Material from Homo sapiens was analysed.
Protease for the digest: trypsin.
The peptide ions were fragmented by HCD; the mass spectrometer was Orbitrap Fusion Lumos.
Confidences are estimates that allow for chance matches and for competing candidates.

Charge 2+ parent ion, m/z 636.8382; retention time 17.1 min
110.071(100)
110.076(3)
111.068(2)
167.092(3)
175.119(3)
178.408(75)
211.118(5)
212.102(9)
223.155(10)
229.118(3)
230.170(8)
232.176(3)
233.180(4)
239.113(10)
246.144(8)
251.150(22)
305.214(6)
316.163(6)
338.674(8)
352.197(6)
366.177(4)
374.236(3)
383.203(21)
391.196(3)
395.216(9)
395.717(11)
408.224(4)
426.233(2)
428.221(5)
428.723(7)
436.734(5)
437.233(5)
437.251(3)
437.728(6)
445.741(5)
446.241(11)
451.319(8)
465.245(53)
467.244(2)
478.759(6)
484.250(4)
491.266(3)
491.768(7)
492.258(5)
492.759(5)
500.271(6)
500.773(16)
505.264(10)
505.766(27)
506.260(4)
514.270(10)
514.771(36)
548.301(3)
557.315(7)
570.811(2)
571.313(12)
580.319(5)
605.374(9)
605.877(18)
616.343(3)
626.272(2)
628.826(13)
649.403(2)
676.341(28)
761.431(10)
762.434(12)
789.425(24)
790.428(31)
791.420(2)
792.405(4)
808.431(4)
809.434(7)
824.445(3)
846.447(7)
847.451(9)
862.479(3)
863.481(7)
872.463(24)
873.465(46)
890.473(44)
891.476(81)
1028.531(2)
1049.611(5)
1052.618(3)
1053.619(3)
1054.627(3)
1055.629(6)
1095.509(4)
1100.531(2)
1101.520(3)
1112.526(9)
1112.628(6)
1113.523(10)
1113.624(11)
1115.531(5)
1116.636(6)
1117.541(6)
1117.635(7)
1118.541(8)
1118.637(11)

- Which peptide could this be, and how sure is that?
  (tmtpro)-C(cam)PNLTHLN
Assignment confidence: secure

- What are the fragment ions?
  246.144 [y_2], 383.203 [y_3], 484.250 [y_4], 808.431 [y_7], 465.245 [b_1], 676.341 [b_3], 789.425 [b_4], 890.473 [b_5], 514.270 [b_6++], 570.811 [b_7++], 229.118 [y_2-NH3], 366.177 [y_3-NH3], 790.428 [y_7-H2O], 395.717 [y_7-H2O++], 872.463 [b_5-H2O], 505.264 [b_6-H2O++], 437.251 [a_1], 761.431 [a_4], 862.479 [a_5], 352.197 [LTH internal], 426.233 [PNLT internal], 110.071 [imm. H], 305.214 [whole tag]

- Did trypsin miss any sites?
  No missed sites.